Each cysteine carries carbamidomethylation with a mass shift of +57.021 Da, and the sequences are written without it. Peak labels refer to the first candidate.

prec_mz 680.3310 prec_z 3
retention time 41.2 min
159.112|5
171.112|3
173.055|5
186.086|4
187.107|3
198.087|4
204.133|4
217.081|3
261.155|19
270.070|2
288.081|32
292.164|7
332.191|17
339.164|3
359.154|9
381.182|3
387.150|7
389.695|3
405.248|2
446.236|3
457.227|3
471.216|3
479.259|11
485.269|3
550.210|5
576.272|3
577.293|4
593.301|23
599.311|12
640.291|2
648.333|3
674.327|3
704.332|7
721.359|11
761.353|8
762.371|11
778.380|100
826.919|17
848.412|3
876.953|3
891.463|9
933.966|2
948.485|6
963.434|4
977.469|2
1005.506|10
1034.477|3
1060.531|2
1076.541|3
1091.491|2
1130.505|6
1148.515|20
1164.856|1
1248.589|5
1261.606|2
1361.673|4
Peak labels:
mz,ion
204.133,y2
261.155,y3
332.191,y4
479.259,y5
593.301,y6
721.359,y7
778.380,y8
389.695,y8++
891.463,y9
446.236,y9++
948.485,y10
1005.506,y11
1076.541,y12
1248.589,y14
1361.673,y15
826.919,y17++
933.966,y19++
173.055,b2
288.081,b3
387.150,b4
550.210,b5
848.412,b8
963.434,b9
1034.477,b10
1091.491,b11
1148.515,b12
1261.606,b13
187.107,y2-NH3
576.272,y6-NH3
704.332,y7-NH3
761.353,y8-NH3
381.182,y8-NH3++
270.070,b3-H2O
1130.505,b12-H2O
359.154,a4
674.327,precursor-H2O+++
171.112,internal IG
186.086,internal GQ
292.164,internal YK
405.248,internal YKI
Sequence: DGDVYKIGDAGGLGQNFAGGK [99%]
Modified residues: none; Chemical formula: C88H135N25O31; Matched intensity: 86%; Bonds covered: 18 of 20; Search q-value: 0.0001; Source protein: LGFP repeat protein (MSMEG_2739, A0QVY4); Protein positions: 243-263; Measured neutral mass: 2037.971 Da

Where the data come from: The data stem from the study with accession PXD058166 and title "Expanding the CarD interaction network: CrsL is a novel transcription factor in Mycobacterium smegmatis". The sample was sourced from Mycolicibacterium smegmatis. Sample details: material: cells; genotype: ApeB-FLAG; treatment: anhydrotetracycline induction; dose: 10 ng/mL anhydrotetracycline; time: stationary phase (24 h); medium: Middlebrook 7H9 with 0.2% glycerol and 0.05% Tween 80; extract: anti-FLAG immunoprecipitation eluate. The protease here was trypsin. The fragmentation method was HCD, and the measurements were made on Orbitrap Fusion Lumos.